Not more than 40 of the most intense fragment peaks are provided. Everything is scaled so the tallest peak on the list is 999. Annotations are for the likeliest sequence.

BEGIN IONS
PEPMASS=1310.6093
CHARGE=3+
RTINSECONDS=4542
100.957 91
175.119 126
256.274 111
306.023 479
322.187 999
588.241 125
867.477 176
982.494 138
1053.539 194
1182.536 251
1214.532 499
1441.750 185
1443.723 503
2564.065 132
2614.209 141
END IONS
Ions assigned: 175.119: y1; 322.187: y2; 867.477: y7; 982.494: y8; 1053.539: y9; 1443.723: y13; 1214.532: y22++; 588.241: b7
Matches:
* GGNASNSC(cam)TVLSLLGAPC(cam)AFM(ox)GSM(ox)APGHVADFLVADFR [0.60]
Measured neutral mass: 3928.806 Da

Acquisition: The sample was prepared from Homo sapiens. The study asks whether proteolytic degradation of podocyte cytoskeletal proteins in kidneys donated after brain death relates to post-transplant graft dysfunction. Pooled donor kidney biopsies from suboptimal and good outcome groups were separated by SDS-PAGE, and gel lanes were cut into slices for protein topography and migration analysis (PROTOMAP). Each pool was run in two aliquot lanes. Sample details: run type: fraction series; material: kidney cortex biopsy, pooled; fraction: gel slice 17. Digestion enzyme: trypsin. Acquired on Q Exactive HF.